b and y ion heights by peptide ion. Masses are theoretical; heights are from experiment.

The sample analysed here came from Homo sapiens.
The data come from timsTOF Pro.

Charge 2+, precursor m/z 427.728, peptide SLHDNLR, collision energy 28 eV
402.246 245 y3
453.209 250 b4
517.273 999 y4
654.332 540 y5
680.336 156 b6
767.416 216 y6

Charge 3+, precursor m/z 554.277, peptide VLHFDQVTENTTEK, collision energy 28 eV
306.661 903 b5++
350.219 500 b3
411.696 831 y7++
470.748 488 b8++
478.251 355 y4
497.287 614 b4
592.291 650 b10++
592.294 632 y5
612.314 566 b5
721.336 523 y6
740.373 373 b6
822.384 999 y7
839.441 837 b7
921.452 512 y8
1069.531 470 b9

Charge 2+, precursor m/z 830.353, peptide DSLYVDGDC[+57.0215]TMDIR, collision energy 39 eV
288.203 574 y2
316.150 999 b3
403.230 886 y3
479.214 503 b4
578.282 446 b5
635.318 453 y5
795.349 659 y6
967.397 815 y8
1082.424 723 y9
1181.493 638 y10
1344.556 383 y11

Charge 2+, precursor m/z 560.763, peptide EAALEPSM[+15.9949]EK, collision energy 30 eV
272.124 850 b3
385.208 893 b4
423.191 914 y3
510.223 786 y4
607.276 999 y5
736.318 723 y6
849.402 542 y7
920.439 733 y8

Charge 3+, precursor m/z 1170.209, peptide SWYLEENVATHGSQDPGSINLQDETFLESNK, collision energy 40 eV
348.188 980 y3
477.230 704 y4
679.309 561 b5
808.351 999 b6
838.430 619 y7
953.955 980 y17++
1210.559 599 y10

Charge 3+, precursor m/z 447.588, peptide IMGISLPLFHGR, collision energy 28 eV
245.132 510 b2
369.199 347 y3
415.237 389 b4
516.268 510 y4
615.353 205 b6
629.352 999 y5
726.405 952 y6
839.489 294 y7
926.521 337 y8
1039.605 436 y9

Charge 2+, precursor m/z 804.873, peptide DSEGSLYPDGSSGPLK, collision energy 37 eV
357.250 353 y3
414.271 366 y4
476.162 123 b5
501.303 115 y5
588.335 262 y6
589.246 144 b6
645.357 310 y7
752.310 329 b7
760.384 182 y8
849.362 123 b8
857.436 999 y9
1020.500 371 y10
1133.584 267 y11
1220.616 289 y12
1277.637 67 y13
1462.633 166 b15

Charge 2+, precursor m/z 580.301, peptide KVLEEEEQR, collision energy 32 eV
303.178 238 y2
341.255 238 b3
432.220 159 y3
561.263 324 y4
599.340 142 b5
690.305 509 y5
819.348 572 y6
857.425 113 b7
932.432 999 y7
1031.500 720 y8

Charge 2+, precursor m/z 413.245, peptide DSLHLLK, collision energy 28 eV
373.281 847 y3
453.209 793 b4
510.340 988 y4
566.293 847 b5
623.424 673 y5
679.377 999 b6
710.456 771 y6

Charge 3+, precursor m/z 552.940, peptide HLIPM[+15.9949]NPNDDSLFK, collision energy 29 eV
231.147 999 b4++
364.234 526 b3
407.265 497 y3
461.287 425 b4
468.227 579 y8++
494.297 531 y4
608.323 545 b5
609.324 241 y5
682.319 545 b12++
724.351 454 y6
838.394 246 y7
935.447 275 y8
1049.490 309 y9